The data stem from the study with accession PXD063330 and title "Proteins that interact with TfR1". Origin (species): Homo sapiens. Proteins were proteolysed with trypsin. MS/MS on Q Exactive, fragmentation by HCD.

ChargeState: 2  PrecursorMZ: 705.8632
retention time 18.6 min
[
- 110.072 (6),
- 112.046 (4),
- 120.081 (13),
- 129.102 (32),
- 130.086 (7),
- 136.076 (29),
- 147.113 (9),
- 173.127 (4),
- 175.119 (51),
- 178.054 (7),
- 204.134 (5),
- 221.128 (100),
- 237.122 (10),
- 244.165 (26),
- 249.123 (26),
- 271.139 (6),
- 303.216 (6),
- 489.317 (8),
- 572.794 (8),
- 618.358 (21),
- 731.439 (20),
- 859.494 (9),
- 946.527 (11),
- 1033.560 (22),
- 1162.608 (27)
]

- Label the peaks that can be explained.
  y1 +R 175.119, y2 +K 303.216, y4 +SV 489.317, y5 +E 618.358, y6 +I 731.439, y7 +Q 859.494, y8 +S 946.527, y9 +S 1033.560, y10 +E 1162.608, b2 +TF 249.123, y10-H2O(2+) 572.794, a2 221.128, F immonium 120.081

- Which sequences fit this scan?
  {"TFESSQIESVKR": "high, 99%"}

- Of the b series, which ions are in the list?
  b2.

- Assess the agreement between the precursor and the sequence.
  Expected m/z 705.8648; deviation -2.3 ppm.

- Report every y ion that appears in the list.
  y1, y2, y4, y5, y6, y7, y8, y9 and y10.